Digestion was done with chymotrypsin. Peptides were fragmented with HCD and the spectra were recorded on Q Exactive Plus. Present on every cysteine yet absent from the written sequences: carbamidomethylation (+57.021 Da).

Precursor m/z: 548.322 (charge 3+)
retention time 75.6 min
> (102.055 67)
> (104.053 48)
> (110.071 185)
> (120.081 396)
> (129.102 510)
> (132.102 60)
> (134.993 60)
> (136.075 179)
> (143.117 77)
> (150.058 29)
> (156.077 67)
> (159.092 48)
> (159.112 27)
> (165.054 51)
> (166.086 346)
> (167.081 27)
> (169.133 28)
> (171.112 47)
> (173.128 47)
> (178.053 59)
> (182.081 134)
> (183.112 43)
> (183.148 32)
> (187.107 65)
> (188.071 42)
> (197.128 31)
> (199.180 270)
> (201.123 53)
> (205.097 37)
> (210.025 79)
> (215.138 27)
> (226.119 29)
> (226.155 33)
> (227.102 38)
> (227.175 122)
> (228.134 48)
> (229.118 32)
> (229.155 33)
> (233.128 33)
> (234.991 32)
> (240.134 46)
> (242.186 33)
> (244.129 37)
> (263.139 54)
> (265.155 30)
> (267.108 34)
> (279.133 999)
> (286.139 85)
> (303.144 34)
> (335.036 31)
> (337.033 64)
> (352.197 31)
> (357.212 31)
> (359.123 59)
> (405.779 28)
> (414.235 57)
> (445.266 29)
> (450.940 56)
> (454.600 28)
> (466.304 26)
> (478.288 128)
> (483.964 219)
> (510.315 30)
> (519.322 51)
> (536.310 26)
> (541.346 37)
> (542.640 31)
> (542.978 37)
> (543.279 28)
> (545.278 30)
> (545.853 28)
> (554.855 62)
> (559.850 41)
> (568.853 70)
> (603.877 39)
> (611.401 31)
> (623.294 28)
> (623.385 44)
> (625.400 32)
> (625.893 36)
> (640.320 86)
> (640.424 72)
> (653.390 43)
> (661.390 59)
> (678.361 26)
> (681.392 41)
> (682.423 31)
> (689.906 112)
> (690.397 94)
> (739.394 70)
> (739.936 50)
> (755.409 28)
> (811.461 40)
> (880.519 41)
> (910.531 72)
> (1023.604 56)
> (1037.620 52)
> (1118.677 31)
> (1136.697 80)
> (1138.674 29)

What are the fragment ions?
120.081 (imm F); 166.086 (y1); 689.906 (b13²⁺); 640.320 (b6); 739.394 (b7); 102.055 (imm E); 414.235 (b4); 681.392 (b13-NH3²⁺); 227.102 (b2-NH3); 542.978 (precursor-NH3³⁺ M+1); 244.129 (b2); 357.212 (b3); 542.640 (precursor-NH3³⁺); 265.155 (y2); 226.119 (b2-H2O); 623.294 (b6-NH3)

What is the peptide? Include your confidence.
KDIGPEVVKKVNAVF
Reliability: high

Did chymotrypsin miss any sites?
Missed cleavages: none.

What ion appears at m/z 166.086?
Identity of m/z 166.086: y1 - the last residue (F), charge 1+.

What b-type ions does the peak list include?
b2, b3, b4, b6, b7 and b13.

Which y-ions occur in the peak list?
y1 and y2.